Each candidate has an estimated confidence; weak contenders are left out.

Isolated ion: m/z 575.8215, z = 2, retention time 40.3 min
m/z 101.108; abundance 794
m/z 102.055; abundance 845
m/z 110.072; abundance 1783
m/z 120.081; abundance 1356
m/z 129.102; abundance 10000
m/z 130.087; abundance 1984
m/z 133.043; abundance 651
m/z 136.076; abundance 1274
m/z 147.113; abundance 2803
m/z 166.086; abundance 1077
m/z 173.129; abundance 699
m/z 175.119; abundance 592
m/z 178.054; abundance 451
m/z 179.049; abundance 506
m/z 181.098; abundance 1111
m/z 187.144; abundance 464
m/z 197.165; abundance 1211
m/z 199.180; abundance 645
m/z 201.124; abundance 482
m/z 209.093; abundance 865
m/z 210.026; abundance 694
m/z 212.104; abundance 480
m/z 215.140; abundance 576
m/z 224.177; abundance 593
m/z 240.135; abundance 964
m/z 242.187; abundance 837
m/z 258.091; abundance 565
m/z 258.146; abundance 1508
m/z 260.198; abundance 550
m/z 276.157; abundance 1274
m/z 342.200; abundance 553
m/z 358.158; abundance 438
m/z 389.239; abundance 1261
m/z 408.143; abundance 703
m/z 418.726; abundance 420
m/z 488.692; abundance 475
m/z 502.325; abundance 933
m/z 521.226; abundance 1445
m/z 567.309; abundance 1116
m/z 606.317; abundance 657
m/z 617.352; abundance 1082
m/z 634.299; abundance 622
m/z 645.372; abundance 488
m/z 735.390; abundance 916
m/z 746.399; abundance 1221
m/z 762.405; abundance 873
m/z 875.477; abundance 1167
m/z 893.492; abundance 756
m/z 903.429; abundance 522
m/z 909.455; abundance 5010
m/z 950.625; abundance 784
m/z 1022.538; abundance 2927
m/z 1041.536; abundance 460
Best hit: KLYEDLLEK (0.99)
Calculated monoisotopic mass: 1149.6281 Da
Error: +0.3 ppm
Share of listed intensity explained: 64%
Backbone bonds with an ion: 8 of 8
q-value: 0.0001
Measured neutral mass: 1149.628 Da
Order not shown by the fragments: none
Explained peaks: 147.113 [y1], 276.157 [y2], 389.239 [y3], 502.325 [y4], 617.352 [y5], 746.399 [y6], 909.455 [y7], 1022.538 [y8], 242.187 [b2], 762.405 [b6], 875.477 [b7], 129.102 [y1-H2O], 130.087 [y1-NH3], 258.146 [y2-H2O], 224.177 [b2-H2O], 101.108 [a1], 567.309 [precursor-NH3 2+], 342.200 [internal-DLL], 408.143 [internal-YED], 521.226 [internal-LYED], 102.055 [Imm-E], 136.076 [Imm-Y]

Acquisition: Cleaved with trypsin. The instrument in this experiment was Q Exactive; ions were fragmented by HCD.